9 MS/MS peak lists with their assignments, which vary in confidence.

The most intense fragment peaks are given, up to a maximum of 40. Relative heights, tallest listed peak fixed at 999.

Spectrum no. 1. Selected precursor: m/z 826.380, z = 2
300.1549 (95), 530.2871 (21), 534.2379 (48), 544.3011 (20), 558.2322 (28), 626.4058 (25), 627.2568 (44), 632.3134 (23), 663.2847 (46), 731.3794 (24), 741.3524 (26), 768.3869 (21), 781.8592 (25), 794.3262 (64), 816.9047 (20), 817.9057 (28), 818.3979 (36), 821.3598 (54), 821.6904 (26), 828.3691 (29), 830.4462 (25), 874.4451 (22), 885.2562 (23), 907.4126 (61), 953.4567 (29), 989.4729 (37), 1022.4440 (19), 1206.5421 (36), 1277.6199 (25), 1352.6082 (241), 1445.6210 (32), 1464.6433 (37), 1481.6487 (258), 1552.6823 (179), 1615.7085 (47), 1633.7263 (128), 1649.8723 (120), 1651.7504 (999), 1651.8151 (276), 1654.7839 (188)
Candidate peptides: {"VAEFT(-h2o)TNLMEEEEK": "45%", "VAEFTT(-h2o)NLMEEEEK": "45%", "anything else": "10%"}
Species: Mus musculus
Annotated peaks, assuming the first: 300.1549: b3+, 534.2379: y4+, 663.2847: y5+, 794.3262: y6+, 907.4126: y7+, 989.4729: b9+, 1352.6082: y11+, 1464.6433: y12-NH3+, 1481.6487: y12+, 1552.6823: y13+, 1651.7504: prec+

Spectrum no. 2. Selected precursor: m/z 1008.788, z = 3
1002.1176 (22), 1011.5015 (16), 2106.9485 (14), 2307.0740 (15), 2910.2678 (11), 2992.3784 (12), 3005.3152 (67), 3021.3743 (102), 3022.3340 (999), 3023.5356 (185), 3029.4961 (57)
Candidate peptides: {"LSENNC(cam)SLDDWEIGAGH(cam)LSSSAFNSEK": "15%", "LSENNC(cam)SLDDWEIGAGHLSSSAFNSE(cam)K": "5%", "LSENNC(cam)SLDDWE(cam)IGAGHLSSSAFNSEK": "5%", "anything else": "75%"}
Annotated peaks, assuming the first: 2106.9485: y19+, 2307.0740: y21+

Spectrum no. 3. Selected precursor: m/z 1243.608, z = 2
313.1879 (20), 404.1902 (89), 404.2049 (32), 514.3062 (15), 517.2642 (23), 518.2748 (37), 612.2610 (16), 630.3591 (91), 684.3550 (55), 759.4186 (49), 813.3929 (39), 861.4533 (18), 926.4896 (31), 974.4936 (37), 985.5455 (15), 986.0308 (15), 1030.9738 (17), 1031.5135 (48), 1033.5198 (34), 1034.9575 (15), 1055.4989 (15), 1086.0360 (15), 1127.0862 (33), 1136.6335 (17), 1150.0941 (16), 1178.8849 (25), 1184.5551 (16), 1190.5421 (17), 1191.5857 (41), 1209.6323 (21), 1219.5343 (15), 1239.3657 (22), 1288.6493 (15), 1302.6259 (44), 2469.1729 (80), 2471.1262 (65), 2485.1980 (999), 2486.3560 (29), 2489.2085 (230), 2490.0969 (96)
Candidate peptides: {"IAQLEEELEEE(me)QGNTELINDR": "85%", "anything else": "15%"}
Mods: methylation on E11; Calculated mass: 2485.1820 Da; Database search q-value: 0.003; Species: Mus musculus
Annotated peaks: 313.1879: b3+, 404.1902: y3+, 517.2642: y4+, 630.3591: y5+, 684.3550: b6+, 813.3929: b7+, 926.4896: b8+, 974.4936: y8+, 1030.9738: y17++, 1031.5135: y9+, 1184.5551: b10+, 1302.6259: y11+

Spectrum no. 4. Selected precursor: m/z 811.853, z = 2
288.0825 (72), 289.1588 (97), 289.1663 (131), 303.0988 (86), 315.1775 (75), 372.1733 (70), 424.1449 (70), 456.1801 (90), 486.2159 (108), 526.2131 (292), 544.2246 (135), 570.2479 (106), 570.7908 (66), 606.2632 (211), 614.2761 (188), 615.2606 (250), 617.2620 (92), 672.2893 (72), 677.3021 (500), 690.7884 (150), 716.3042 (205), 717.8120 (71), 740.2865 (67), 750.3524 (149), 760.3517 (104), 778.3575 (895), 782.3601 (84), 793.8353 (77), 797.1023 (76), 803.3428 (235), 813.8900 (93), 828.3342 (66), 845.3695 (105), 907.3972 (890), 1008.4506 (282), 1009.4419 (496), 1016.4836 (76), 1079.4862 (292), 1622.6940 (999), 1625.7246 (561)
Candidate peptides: {"ELED(cam)ATETADAMNR": "55%", "ELE(cam)DATETADAMNR": "10%", "(cam)-ELEDATETADAMNR": "5%", "anything else": "30%"}
Annotated peaks, assuming the first: 289.1588: y2+, 372.1733: b3+, 486.2159: int LED(cam)A, 526.2131: b4-H2O+, 544.2246: b4+, 606.2632: y5+, 615.2606: b5+, 617.2620: y11-H2O++, 677.3021: y6+, 690.7884: y12++, 716.3042: b6+, 760.3517: y7-H2O+, 778.3575: y7+, 803.3428: prec-NH3++, 907.3972: y8+, 1008.4506: y9+, 1079.4862: y10+, 1622.6940: prec+

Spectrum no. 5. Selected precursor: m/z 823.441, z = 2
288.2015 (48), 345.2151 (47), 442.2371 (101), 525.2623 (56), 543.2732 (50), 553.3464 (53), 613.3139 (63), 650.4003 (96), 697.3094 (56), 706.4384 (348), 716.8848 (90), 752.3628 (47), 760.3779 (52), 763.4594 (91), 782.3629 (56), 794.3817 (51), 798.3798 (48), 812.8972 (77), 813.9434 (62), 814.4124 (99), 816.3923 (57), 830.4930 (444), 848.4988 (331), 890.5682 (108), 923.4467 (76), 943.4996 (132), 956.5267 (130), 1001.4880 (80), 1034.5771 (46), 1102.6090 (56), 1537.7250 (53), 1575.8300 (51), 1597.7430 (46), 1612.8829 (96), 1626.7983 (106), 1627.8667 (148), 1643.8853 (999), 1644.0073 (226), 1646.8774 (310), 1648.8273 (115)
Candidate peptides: {"NVLDTSWPT(-h2o)PPPALR": "40%", "NVLDTS(-h2o)WPTPPPALR": "35%", "NVLDT(-h2o)SWPTPPPALR": "10%", "anything else": "15%"}
Species: Mus musculus
Annotated peaks, assuming the first: 288.2015: y2+, 442.2371: b4+, 525.2623: b5-H2O+, 543.2732: b5+, 553.3464: y5+, 650.4003: y6+, 716.8848: y13++, 798.3798: b7-H2O+, 816.3923: b7+, 830.4930: y8+

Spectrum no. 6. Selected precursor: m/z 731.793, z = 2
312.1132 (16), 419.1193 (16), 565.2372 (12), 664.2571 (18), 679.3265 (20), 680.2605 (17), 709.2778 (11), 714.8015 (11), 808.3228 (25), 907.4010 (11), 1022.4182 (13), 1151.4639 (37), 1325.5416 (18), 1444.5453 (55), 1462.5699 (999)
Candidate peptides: {"HC(pam)EDVNEC(cam)ETR": "40%", "anything else": "60%"}
Annotated peaks: 312.1132: b2+, 565.2372: y4+, 808.3228: y6+, 907.4010: y7+, 1022.4182: y8+, 1151.4639: y9+, 1462.5699: prec+

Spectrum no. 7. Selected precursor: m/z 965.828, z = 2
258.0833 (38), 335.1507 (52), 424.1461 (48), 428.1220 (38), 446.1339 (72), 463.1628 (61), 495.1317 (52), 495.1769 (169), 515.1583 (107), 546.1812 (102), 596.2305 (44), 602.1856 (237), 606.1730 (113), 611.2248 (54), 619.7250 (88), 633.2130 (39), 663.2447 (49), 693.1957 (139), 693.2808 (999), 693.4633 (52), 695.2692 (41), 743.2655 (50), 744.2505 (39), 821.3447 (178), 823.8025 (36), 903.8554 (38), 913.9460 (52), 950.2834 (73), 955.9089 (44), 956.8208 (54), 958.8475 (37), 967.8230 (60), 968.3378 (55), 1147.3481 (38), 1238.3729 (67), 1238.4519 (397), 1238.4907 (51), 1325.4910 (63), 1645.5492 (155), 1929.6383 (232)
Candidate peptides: {"TN(-nh3)SC(cam)C(cam)SPC(cam)C(cam)QPTC(cam)C(cam)R": "70%", "anything else": "30%"}
Annotated peaks: 335.1507: y2+, 428.1220: b4-H2O+, 446.1339: b4+, 495.1317: int SC(cam)C(cam)S, 495.1769: y3+, 546.1812: int PC(cam)C(cam)Q, 596.2305: y4+, 606.1730: b5+, 611.2248: y9-NH3++, 619.7250: y9++, 663.2447: y10++, 693.1957: b6+, 693.2808: y5+, 743.2655: y11++, 821.3447: y6+, 950.2834: b8+, 956.8208: prec-H2O++, 1238.3729: b10+, 1238.4519: y9+, 1325.4910: y10+, 1645.5492: y12+

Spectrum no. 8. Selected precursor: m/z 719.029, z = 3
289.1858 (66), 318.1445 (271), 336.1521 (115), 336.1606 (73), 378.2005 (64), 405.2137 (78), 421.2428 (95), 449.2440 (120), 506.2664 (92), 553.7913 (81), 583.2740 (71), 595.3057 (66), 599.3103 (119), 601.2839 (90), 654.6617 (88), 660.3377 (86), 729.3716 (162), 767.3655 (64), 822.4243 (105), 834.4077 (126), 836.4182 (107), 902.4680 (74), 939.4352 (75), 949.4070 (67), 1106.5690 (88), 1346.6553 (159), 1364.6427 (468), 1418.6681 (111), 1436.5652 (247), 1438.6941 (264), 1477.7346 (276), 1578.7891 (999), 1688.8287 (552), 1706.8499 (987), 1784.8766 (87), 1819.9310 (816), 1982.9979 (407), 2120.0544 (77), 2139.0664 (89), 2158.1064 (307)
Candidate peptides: {"ATYIQTIEEGINTH(cam)THAAK": "35%", "ATYIQTIEEGINTHTH(cam)AAK": "35%", "anything else": "30%"}
Annotated peaks, assuming the first: 289.1858: y3+, 318.1445: b3-H2O+, 336.1521: b3+, 378.2005: int TYI, 405.2137: int YIQ, 421.2428: a4+, 449.2440: b4+, 553.7913: y10++, 660.3377: b6-H2O+, 822.4243: y7+, 902.4680: b8-H2O+, 1106.5690: y10+, 1346.6553: y12-H2O+, 1364.6427: y12+, 1477.7346: y13+, 1578.7891: y14+, 1688.8287: y15-H2O+, 1706.8499: y15+, 1819.9310: y16+, 1982.9979: y17+

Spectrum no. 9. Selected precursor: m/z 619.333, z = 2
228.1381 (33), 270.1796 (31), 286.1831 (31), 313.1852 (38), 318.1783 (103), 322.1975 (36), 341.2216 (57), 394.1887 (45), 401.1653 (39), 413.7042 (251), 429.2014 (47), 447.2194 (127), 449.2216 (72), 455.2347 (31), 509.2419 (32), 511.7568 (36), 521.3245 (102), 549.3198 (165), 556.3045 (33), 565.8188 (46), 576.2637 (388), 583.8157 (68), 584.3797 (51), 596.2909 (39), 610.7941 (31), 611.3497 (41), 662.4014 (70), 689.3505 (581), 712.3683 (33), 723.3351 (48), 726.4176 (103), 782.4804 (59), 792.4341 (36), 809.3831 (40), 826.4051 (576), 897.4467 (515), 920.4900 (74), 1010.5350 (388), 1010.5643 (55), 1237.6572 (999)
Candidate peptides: {"AGVLAHLEEE(me)R": "80%", "AGVLAHLEEER(me)": "10%"}
Annotated peaks, assuming the first: 228.1381: b3+, 318.1783: y2+, 341.2216: b4+, 413.7042: y6++, 429.2014: y3-H2O+, 447.2194: y3+, 449.2216: y7++, 521.3245: a6+, 549.3198: b6+, 576.2637: y4+, 583.8157: y10++, 662.4014: b7+, 689.3505: y5+, 809.3831: y6-NH3+, 826.4051: y6+, 897.4467: y7+, 920.4900: b9+, 1010.5350: y8+, 1237.6572: prec+

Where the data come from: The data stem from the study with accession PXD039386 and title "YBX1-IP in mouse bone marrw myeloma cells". Sample origin: Mus musculus. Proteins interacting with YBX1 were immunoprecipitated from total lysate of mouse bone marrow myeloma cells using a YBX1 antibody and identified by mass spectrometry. The proteins were cleaved with trypsin. For these measurements the instrument was Q Exactive HF and fragmentation was done by CID.